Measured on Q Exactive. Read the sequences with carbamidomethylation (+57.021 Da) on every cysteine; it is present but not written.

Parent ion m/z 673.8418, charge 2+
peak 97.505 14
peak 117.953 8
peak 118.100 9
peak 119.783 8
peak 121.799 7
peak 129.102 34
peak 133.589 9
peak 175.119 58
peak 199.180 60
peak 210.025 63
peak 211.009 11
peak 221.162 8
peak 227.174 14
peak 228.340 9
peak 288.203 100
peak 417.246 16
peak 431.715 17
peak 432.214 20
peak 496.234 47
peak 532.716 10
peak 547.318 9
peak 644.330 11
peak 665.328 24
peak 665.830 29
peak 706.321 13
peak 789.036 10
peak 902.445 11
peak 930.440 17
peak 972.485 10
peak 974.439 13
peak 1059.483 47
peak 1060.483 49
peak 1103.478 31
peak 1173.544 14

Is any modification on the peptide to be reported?
The answer is no.

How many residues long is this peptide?
10 residues in total.

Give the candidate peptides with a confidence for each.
{"LIEERCEELR": 0.99}

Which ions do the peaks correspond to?
288.20 -> y2; 199.18 -> a2; 175.12 -> y1; 1060.48 -> b8 iso1; 496.23 -> y7^2; 1059.48 -> b8; 1103.48 -> y8-NH3; 665.83 -> precursor-NH3^2 iso1; 665.33 -> precursor-NH3^2; 930.44 -> b7; 431.72 -> y6^2; 417.25 -> y3; 227.17 -> b2; 706.32 -> y5; 974.44 -> y7-NH3; 902.45 -> a7

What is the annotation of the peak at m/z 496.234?
The m/z 496.234 peak is y7^2, meaning the last 7 residues (ERCEELR), charge 2+.

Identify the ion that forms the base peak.
The signal at m/z 288.203 corresponds to y2, namely the last 2 residues (LR), charge 1+.